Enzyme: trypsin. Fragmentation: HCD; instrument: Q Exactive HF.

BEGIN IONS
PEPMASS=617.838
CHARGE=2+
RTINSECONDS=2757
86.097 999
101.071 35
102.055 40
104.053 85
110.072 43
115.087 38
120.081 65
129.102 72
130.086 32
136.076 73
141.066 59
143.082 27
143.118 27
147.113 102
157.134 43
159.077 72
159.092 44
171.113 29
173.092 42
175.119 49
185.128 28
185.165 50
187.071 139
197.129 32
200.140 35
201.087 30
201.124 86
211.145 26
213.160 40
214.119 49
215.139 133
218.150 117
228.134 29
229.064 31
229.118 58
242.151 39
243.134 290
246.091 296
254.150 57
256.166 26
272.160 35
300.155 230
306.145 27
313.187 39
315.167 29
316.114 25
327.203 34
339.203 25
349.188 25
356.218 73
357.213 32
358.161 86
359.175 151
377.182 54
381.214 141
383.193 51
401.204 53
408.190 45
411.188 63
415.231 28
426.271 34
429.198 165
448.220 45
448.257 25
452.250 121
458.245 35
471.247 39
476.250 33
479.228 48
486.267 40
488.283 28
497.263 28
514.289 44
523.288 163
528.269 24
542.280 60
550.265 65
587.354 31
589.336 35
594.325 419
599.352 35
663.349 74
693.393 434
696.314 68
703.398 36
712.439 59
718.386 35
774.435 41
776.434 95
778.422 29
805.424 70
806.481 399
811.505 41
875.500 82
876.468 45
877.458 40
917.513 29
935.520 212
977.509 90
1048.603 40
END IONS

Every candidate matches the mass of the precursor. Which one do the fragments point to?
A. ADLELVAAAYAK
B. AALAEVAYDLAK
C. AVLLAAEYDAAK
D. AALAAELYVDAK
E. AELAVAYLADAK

Option A, ADLELVAAAYAK. Matched b and y fragment ions: 14 for A, 5 for B, 5 for C, 5 for D and 4 for E.

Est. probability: 99%
Fragment ions:
- 86.097: L/I immonium
- 693.393: y7
- 594.325: y6
- 806.481: y8
- 243.134: int(LE)
- 300.155: b3
- 935.520: y9
- 429.198: b4
- 523.288: y5
- 381.214: y3
- 187.071: b2
- 215.139: int(LE-CO)
- 452.250: y4
- 218.150: y2
- 147.113: y1
- 201.124: y2-NH3
- 358.161: int(DLE)
- 136.076: Y immonium
- 356.218: int(LEL)
- 129.102: y1-H2O
- 159.077: a2
- 411.188: b4-H2O
- 542.280: b5
- 229.118: int(DL)
- 377.182: int(AAAY)
- 401.204: a4
- 185.165: int(LV-CO)
- 214.119: int(AAA)
- 514.289: a5
- 1048.603: y10
- 213.160: int(LV)
- 102.055: E immonium
- 313.187: int(VAAA)
- 471.247: int(DLEL)
- 242.151: int(VAA)
- 115.087: int(AA-CO)
- 200.140: y2-H2O
- 272.160: a3
- 130.086: y1-NH3
- 171.113: int(VA)
- 917.513: y9-H2O
- 306.145: int(AAY)
- 143.118: int(VA-CO)
- 143.082: int(AA)